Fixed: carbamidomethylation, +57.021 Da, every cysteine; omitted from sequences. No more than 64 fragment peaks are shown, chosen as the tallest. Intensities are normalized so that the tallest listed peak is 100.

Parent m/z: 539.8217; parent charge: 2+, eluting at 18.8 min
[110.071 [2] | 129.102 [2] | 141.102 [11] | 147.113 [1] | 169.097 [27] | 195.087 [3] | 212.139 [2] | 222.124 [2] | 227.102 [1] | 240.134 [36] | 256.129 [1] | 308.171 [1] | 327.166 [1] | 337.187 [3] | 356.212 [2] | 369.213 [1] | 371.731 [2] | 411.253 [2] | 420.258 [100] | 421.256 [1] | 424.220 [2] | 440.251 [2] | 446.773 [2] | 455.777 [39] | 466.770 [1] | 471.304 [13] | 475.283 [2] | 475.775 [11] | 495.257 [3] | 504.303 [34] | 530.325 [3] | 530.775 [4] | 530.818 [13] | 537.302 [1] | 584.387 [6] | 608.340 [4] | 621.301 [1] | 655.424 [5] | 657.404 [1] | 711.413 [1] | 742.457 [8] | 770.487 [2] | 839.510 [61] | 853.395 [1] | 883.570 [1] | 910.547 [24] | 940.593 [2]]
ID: APAPSALPRAK, probability 0.99
Mods: none
Chemical formula: C48H83N15O13
Theoretical neutral mass: 1077.6295 Da
Mass error: -0.6 ppm
Share of listed intensity explained: 90%
Precursor neutral mass: 1077.629 Da
Residues whose order the peaks leave open: P8-A10
Peaks accounted for: y8²⁺ at 420.258, y8 at 839.510, y9²⁺ at 455.777, b3 at 240.134, y10²⁺ at 504.303, b2 at 169.097, y9 at 910.547, y4 at 471.304, p-H2O²⁺ at 530.818, a2 at 141.102, y7 at 742.457, y5 at 584.387, y6 at 655.424, b7 at 608.340, b4 at 337.187, b6 at 495.257, a3 at 212.139, y1-H2O at 129.102, b3-H2O at 222.124, y9-H2O²⁺ at 446.773, y8-H2O²⁺ at 411.253, b5 at 424.220, y7²⁺ at 371.731, b10²⁺ at 466.770, int APS at 256.129, int APSA at 327.166, y1 at 147.113, int PAPSAL at 537.302, int PSAL at 369.213

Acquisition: Experimental condition: run type: standard. Fragmentation used: HCD. The sample consists of synthetic peptides.